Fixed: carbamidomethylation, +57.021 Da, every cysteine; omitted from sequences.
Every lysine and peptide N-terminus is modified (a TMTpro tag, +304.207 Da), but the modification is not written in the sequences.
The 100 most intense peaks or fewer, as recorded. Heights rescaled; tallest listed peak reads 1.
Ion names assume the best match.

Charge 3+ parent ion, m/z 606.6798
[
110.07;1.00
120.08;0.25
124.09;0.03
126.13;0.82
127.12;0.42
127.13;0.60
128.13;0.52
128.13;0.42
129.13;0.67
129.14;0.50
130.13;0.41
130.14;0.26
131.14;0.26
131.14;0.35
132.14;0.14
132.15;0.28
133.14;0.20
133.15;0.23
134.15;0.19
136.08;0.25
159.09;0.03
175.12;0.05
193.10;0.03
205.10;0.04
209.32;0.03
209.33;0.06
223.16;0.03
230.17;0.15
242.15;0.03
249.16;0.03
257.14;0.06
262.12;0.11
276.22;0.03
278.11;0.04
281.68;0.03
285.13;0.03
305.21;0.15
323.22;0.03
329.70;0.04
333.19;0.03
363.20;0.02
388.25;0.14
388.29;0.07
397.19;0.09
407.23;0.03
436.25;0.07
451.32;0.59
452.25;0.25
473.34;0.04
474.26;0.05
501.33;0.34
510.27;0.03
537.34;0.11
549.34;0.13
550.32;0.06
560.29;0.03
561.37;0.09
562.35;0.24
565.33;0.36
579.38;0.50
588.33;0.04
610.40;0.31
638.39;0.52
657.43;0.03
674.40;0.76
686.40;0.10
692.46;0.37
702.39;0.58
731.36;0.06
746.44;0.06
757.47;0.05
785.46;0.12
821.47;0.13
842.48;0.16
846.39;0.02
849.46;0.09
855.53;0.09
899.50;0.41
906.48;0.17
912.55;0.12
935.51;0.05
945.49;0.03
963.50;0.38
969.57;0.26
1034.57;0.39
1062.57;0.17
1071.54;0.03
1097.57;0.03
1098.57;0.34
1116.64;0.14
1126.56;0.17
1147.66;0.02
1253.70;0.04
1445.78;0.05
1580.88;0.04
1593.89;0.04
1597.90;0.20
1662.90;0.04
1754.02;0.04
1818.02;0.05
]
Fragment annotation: 451.32 [y1], 579.38 [y2], 692.46 [y3], 855.53 [y4], 912.55 [y5], 969.57 [y6], 1116.64 [y7], 1253.70 [y8], 452.25 [b1], 565.33 [b2], 702.39 [b3], 849.46 [b4], 906.48 [b5], 963.50 [b6], 1126.56 [b7], 561.37 [y2-H2O], 562.35 [y2-NH3], 281.68 [y2-NH3++], 501.33 [b2-CH4SO], 638.39 [b3-CH4SO], 785.46 [b4-CH4SO], 842.48 [b5-CH4SO], 899.50 [b6-CH4SO], 945.49 [b6-H2O], 1062.57 [b7-CH4SO], 537.34 [a2], 674.40 [a3], 821.47 [a4], 935.51 [a6], 1098.57 [a7], 1818.02 [p], 205.10 [FG internal], 242.15 [LQ internal], 257.14 [HF-CO internal], 262.12 [FGG internal], 278.11 [GGY internal], 285.13 [HF internal], 110.07 [immonium H], 120.08 [immonium F], 136.08 [immonium Y], 305.21 [tag ion], 126.13 [tag reporter], 127.12 [tag reporter], 127.13 [tag reporter], 128.13 [tag reporter], 128.13 [tag reporter], 129.13 [tag reporter], 129.14 [tag reporter], 130.13 [tag reporter], 130.14 [tag reporter], 131.14 [tag reporter], 131.14 [tag reporter], 132.14 [tag reporter], 132.15 [tag reporter], 133.14 [tag reporter], 133.15 [tag reporter], 134.15 [tag reporter]
Proposed peptide: M[+15.9949]LHFGGYLQK
Conf.: confident
Calculated mass: 1817.0155 Da
Protein's organism: Python bivittatus
Order taken from the database: none

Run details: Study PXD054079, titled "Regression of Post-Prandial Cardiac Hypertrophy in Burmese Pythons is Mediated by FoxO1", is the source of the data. Derived from Python bivittatus. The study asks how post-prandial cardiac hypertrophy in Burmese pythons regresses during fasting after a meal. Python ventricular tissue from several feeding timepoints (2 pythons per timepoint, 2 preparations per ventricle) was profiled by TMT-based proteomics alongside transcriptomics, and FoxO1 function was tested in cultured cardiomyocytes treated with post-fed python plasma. Experimental condition: material: heart ventricle tissue; mixed: pooled feeding timepoints (TMT multiplex). Proteolysis: trypsin. Which instrument? Q Exactive HF-X. Charge deconvolution was applied to those fragments whose charge was readable.